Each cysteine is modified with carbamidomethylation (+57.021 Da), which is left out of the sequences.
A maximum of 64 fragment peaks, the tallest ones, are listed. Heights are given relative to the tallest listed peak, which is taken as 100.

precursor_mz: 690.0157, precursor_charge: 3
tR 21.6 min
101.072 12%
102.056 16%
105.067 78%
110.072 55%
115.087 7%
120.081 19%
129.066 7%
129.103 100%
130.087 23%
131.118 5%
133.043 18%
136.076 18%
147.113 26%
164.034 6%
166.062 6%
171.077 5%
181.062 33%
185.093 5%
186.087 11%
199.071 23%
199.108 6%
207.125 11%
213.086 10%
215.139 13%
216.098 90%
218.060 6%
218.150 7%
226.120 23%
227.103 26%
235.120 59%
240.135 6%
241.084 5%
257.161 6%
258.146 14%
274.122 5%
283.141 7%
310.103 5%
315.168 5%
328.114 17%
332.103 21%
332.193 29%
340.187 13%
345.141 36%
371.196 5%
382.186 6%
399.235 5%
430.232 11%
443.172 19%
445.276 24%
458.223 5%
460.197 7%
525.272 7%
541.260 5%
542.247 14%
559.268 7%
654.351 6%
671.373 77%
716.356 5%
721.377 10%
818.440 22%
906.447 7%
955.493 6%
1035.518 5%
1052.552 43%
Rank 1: SQELCGNKVPHFPEIGQK
Certainty: almost certain
Alternative assignments: nothing close
Elemental formula: C90H142N26O28S; Calculated monoisotopic mass: 2067.0208 Da; Share of listed intensity explained: 73%; Cleavages seen: 10 of 17; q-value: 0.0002; Order not shown by the fragments: S1-Q2, C5-V9, P13-E14, G16-Q17
Fragment matches:
101.072 12% imm Q
102.056 16% imm E
105.067 78% none
110.072 55% imm H
115.087 7% none
120.081 19% imm F
129.066 7% none
129.103 100% y1-H2O
130.087 23% y1-NH3
131.118 5% none
133.043 18% imm C(cam)
136.076 18% none
147.113 26% y1
164.034 6% none
166.062 6% none
171.077 5% none
181.062 33% none
185.093 5% none
186.087 11% GQ internal
199.071 23% b2-NH3
199.108 6% PE-CO internal
207.125 11% PH-CO internal
213.086 10% none
215.139 13% none
216.098 90% b2
218.060 6% CG internal
218.150 7% none
226.120 23% none
227.103 26% PE internal
235.120 59% PH internal
240.135 6% none
241.084 5% none
257.161 6% y2-H2O
258.146 14% y2-NH3
274.122 5% LC internal
283.141 7% none
310.103 5% none
315.168 5% y3-NH3
328.114 17% b3-NH3
332.103 21% CGN internal
332.193 29% y3
340.187 13% PEI internal
345.141 36% b3
371.196 5% none
382.186 6% PHF internal
399.235 5% GNKV internal
430.232 11% a4
443.172 19% none
445.276 24% y4
458.223 5% b4
460.197 7% CGNK internal
525.272 7% none
541.260 5% none
542.247 14% none
559.268 7% none
654.351 6% y6-NH3
671.373 77% y6
716.356 5% none
721.377 10% none
818.440 22% y7
906.447 7% none
955.493 6% y8
1035.518 5% y9-NH3
1052.552 43% y9

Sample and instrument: Peptides were generated by digestion with trypsin. Instrument = Q Exactive; fragmentation = HCD.